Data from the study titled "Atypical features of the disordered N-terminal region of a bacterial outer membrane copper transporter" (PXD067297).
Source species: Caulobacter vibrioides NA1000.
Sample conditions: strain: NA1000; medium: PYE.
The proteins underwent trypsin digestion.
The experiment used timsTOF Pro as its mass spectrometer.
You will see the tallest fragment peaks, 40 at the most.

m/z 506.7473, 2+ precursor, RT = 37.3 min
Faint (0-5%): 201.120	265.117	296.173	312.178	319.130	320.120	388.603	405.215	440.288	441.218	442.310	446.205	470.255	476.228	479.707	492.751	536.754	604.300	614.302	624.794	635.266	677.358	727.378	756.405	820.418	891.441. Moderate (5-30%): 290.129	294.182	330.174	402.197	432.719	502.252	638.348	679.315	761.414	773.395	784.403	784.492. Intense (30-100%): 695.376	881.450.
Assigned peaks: {"294.182": "y2", "638.348": "y6", "695.376": "y7", "881.450": "y8", "677.358": "y7-H2O", "432.719": "y8-NH3(2+)", "290.129": "a2"}
First choice: MWGGSLSFK
Chance of being right: 50%
Lower-ranked matches: MWGGSISFK, 50%
These differ only by I and L, which have the same mass.
Neutral mass: 1011.480 Da